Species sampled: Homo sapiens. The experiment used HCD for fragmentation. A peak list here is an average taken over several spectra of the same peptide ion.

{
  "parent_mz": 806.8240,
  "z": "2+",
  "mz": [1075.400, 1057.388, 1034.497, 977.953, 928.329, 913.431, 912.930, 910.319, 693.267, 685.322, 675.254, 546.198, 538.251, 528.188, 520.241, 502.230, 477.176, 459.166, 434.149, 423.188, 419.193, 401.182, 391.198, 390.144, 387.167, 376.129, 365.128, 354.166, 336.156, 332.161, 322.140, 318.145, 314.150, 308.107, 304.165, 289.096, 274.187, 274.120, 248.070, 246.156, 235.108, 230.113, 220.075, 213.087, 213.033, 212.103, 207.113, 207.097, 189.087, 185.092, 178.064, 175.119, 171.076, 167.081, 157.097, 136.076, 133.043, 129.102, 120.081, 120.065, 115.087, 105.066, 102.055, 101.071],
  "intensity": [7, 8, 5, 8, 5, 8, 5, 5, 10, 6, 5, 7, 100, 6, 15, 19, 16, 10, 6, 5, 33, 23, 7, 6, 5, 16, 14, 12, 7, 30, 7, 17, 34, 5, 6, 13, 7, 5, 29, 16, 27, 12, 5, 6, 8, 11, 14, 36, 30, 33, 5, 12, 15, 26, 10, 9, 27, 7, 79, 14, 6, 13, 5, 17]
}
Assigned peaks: 120.065 -> y1, 207.097 -> y2, 354.166 -> y3, 538.251 -> y5, 685.322 -> y6, 248.070 -> b2, 376.129 -> b3, 477.176 -> b4, 928.329 -> b8, 1075.400 -> b9, 102.055 -> y1-H2O, 189.087 -> y2-H2O, 336.156 -> y3-H2O, 423.188 -> y4-H2O, 520.241 -> y5-H2O, 459.166 -> b4-H2O, 546.198 -> b5-H2O, 693.267 -> b6-H2O, 910.319 -> b8-H2O, 1057.388 -> b9-H2O, 220.075 -> a2, 157.097 -> internal PS-CO, 167.081 -> internal PS-H2O, 185.092 -> internal PS, 207.113 -> internal SF-CO, 212.103 -> internal QT-H2O, 230.113 -> internal QT, 235.108 -> internal SF, 289.096 -> internal C(+57.02)Q, 308.107 -> internal FC(+57.02), 314.150 -> internal FPS-H2O, 322.140 -> internal SFS, 332.161 -> internal FPS, 365.128 -> internal FC(+57.02)G, 390.144 -> internal C(+57.02)QT, 419.193 -> internal PSFS, 101.071 -> Q immonium, 120.081 -> F immonium, 133.043 -> C(cam) immonium
ID: SC(+57.02)QTSFC(+57.02)GFPSFST (99%)
Calculated mass: 1611.6334 Da
Share of listed intensity explained: 77%
Bonds covered: 8 of 13
From protein: Keratin-associated protein 1-5 (KRTAP1-5, Q9BYS1)
Species: Homo sapiens